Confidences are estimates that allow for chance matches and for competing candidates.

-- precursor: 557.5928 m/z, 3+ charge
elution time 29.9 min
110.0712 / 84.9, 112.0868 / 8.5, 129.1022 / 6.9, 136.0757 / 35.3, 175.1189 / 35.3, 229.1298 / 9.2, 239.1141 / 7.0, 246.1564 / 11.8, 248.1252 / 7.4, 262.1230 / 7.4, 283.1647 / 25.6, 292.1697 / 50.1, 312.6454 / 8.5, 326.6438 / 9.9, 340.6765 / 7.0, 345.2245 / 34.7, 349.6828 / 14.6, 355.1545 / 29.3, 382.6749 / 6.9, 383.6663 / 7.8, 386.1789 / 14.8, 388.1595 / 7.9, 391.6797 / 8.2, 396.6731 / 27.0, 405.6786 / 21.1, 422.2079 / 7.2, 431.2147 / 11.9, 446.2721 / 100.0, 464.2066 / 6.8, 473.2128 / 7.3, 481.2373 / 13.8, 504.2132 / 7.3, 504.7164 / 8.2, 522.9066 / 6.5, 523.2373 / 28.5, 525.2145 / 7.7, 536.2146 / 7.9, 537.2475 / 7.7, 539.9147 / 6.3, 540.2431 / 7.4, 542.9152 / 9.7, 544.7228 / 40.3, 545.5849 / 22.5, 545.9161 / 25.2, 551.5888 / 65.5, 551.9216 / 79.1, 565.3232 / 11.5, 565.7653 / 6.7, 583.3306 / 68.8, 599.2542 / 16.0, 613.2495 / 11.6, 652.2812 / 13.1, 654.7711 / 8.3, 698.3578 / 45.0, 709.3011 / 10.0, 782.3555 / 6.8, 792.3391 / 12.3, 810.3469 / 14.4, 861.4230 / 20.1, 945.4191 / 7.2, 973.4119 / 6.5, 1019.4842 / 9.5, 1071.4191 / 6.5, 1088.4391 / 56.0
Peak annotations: 175.1189 -> y(1) | 246.1564 -> y(2) | 345.2245 -> y(3) | 446.2721 -> y(4) | 583.3306 -> y(5) | 292.1697 -> y(5)^2 | 698.3578 -> y(6) | 349.6828 -> y(6)^2 | 861.4230 -> y(7) | 431.2147 -> y(7)^2 | 1019.4842 -> y(9) | 481.2373 -> y(12)^3 | 386.1789 -> b(3) | 523.2373 -> b(4) | 262.1230 -> b(4)^2 | 652.2812 -> b(5) | 326.6438 -> b(5)^2 | 709.3011 -> b(6) | 355.1545 -> b(6)^2 | 810.3469 -> b(7) | 405.6786 -> b(7)^2 | 973.4119 -> b(8) | 1088.4391 -> b(9) | 544.7228 -> b(9)^2 | 613.2495 -> b(10)^2 | 229.1298 -> y(2)-NH3 | 565.3232 -> y(5)-H2O | 283.1647 -> y(5)-H2O^2 | 340.6765 -> y(6)-H2O^2 | 422.2079 -> y(7)-H2O^2 | 565.7653 -> y(10)-H2O^2 | 792.3391 -> b(7)-H2O | 396.6731 -> b(7)-H2O^2 | 1071.4191 -> b(9)-NH3 | 536.2146 -> b(9)-NH3^2 | 654.7711 -> b(11)-H2O^2 | 782.3555 -> a(7) | 945.4191 -> a(8) | 551.5888 -> precursor-H2O^3 | 551.9216 -> precursor-NH3^3 | 239.1141 -> internal-HT | 110.0712 -> H immonium | 112.0868 -> R-NH3 immonium | 136.0757 -> Y immonium
What it could be:
  NDRHEGTYDHTVAR | 99%
Modifications: none
Formula: C68H103N25O25
Precursor mass error: +0.5 ppm
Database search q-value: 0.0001
Organism: Dehalobacter restrictus
Measured neutral mass: 1669.757 Da
Residues the ladder does not order: N1-D2

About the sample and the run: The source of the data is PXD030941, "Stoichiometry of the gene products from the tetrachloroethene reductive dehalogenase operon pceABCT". The sample was taken from Dehalobacter restrictus. The enzyme used for digestion was trypsin. The fragmentation method was HCD, and the measurements were made on Orbitrap Exploris 480.